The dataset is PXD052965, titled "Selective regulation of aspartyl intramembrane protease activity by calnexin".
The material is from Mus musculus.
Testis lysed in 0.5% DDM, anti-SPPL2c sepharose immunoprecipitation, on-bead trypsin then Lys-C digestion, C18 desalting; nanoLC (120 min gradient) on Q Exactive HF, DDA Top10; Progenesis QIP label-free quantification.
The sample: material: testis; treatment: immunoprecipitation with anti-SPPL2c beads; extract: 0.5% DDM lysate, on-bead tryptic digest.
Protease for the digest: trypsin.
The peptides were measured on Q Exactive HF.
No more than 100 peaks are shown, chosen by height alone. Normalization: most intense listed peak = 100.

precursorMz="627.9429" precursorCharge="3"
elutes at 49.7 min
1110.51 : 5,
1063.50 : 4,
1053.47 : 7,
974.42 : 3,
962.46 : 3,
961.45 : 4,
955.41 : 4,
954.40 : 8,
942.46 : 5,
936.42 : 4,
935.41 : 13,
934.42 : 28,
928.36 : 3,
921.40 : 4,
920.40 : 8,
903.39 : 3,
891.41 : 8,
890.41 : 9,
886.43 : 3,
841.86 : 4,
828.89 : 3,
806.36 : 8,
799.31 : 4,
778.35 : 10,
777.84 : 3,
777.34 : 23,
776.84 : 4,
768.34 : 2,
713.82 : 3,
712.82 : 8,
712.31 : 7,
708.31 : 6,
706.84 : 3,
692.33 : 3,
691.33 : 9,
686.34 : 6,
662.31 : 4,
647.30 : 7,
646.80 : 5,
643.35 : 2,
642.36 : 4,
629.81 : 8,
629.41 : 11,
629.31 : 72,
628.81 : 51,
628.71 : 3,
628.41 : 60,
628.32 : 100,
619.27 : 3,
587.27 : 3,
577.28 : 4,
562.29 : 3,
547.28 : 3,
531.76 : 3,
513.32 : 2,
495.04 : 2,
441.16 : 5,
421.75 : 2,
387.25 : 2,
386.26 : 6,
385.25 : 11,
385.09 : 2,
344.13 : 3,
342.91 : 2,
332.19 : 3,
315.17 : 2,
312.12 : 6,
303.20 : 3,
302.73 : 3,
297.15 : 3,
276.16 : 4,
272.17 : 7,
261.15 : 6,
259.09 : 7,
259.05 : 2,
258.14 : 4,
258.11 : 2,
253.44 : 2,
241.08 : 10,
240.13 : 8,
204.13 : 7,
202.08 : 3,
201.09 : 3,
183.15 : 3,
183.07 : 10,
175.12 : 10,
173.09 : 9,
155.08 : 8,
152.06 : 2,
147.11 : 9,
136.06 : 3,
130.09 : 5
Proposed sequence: EAEEMTEKPEMTAEEK, near certain, 99%
Mods: none
Precursor error: +2.6 ppm
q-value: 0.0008
Precursor neutral mass: 1880.807 Da
Order not shown by the fragments: E1-A2, T6-E7, P9-E10, T12-E14
Annotation: y8 = 934.42; y8 13C = 935.41; b2-H2O = 183.07; y1 = 147.11; a2 = 173.09; y12^2+ 13C = 712.82; y11^2+ 13C = 647.30; y12^2+ = 712.31; b3-H2O = 312.12; y6 = 708.31; b4-H2O = 441.16; y11^2+ = 646.80; y1-NH3 = 130.09; y5 = 577.28; y2-H2O = 258.14; y2 = 276.16; y8 13C2 = 936.42; y13^2+ = 776.84; b2 = 201.09; y10-H2O^2+ = 587.27; y9^2+ = 531.76; y13-NH3^2+ = 768.34